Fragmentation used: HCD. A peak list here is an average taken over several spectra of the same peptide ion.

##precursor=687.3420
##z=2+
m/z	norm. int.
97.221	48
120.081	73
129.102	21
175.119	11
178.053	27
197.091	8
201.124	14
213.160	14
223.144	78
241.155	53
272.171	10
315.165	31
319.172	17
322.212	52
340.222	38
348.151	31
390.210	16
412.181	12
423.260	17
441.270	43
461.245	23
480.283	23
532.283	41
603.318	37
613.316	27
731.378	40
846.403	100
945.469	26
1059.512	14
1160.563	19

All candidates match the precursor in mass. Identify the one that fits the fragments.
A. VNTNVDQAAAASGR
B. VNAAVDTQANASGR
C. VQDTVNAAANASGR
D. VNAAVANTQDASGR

A, which is VNTNVDQAAAASGR. b and y ions matched: 12 for A, 4 for B, 3 for C and 4 for D.

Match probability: 99%
Annotated peaks: y1 at 175.119; b2-NH3 at 197.091; b3 at 315.165; y3 at 319.172; y4 at 390.210; b4-NH3 at 412.181; y5 at 461.245; y6 at 532.283; y7 at 603.318; y8 at 731.378; y9 at 846.403; y10 at 945.469; y11 at 1059.512; y12 at 1160.563